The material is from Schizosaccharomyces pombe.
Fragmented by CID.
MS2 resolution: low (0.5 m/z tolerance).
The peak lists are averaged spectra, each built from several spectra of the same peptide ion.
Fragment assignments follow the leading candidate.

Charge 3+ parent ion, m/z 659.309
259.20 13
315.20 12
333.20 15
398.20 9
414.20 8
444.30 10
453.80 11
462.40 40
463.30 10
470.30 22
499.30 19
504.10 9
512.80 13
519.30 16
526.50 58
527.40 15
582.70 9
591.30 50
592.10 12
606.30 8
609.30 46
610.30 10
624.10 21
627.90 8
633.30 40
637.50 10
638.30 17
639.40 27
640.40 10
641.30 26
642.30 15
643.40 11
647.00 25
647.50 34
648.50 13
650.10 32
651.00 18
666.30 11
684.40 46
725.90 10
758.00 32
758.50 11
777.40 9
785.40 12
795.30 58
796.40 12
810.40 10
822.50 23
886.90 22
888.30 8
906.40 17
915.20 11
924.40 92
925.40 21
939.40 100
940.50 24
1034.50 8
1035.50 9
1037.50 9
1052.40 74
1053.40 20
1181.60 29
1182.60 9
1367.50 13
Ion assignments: y3 = 333.20, y4 = 462.40, y5 = 609.30, y6 = 666.30, y7 = 795.30, y7++ = 398.20, y8 = 924.40, y9 = 1037.50, y9++ = 519.30, y13++ = 725.90, b6 = 639.40, b8 = 810.40, b9 = 939.40, b9++ = 470.30, b10 = 1052.40, b11 = 1181.60, b11++ = 591.30, b13 = 1367.50, b13++ = 684.40, b14++ = 758.00, b15++ = 822.50, b16++ = 886.90, y3-H2O = 315.20, y4-H2O = 444.30, y7-H2O = 777.40, b10-H2O = 1034.50, b12-H2O++ = 647.00, b5 or b10++ = 526.50, y8-H2O or b17-H2O++ = 906.40, y4 iso1 = 463.30, y5 iso1 = 610.30, b6 iso1 = 640.40, y7 iso1 = 796.40, y8 iso1 = 925.40, b9 iso1 = 940.50, b10 iso1 = 1053.40, b11 iso1 = 1182.60
Best hit: LPEGELGNEIEEGFEEGK 99%
Monoisotopic mass: 1974.9058 Da; Share of listed intensity explained: 71%; Cleavages seen: 11 of 17; Organism: Schizosaccharomyces pombe